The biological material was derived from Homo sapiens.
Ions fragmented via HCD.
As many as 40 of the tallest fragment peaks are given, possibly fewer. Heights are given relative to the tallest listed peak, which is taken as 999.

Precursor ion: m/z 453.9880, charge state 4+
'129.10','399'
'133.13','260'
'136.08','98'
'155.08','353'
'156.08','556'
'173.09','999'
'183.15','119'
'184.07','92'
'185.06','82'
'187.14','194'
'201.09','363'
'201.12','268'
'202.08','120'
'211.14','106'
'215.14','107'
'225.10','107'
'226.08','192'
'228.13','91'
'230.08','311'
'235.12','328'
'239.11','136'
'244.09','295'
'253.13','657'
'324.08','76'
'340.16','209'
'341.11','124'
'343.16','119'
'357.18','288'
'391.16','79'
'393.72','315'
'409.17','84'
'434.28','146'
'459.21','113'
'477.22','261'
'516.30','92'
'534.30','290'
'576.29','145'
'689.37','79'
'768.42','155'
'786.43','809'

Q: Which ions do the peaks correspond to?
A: y1 = 156.08, a2 = 173.09, internal-PL-CO = 183.15, b2 = 201.09, internal-ND-CO = 202.08, internal-PL = 211.14, internal-HS = 225.10, internal-EN-H2O = 226.08, internal-LN = 228.13, internal-ND = 230.08, y2-H2O = 235.12, y4 2+ = 239.11, internal-EN = 244.09, y2 = 253.13, y3 = 340.16, internal-NDL = 343.16, internal-LNE = 357.18, y7 2+ = 393.72, y4-H2O = 459.21, y4 = 477.22, internal-PLVHS = 534.30, y5 = 576.29, y6 = 689.37, y7-H2O = 768.42, y7 = 786.43

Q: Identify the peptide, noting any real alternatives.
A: {"AENDLNELKPLVHSPH": "99%"}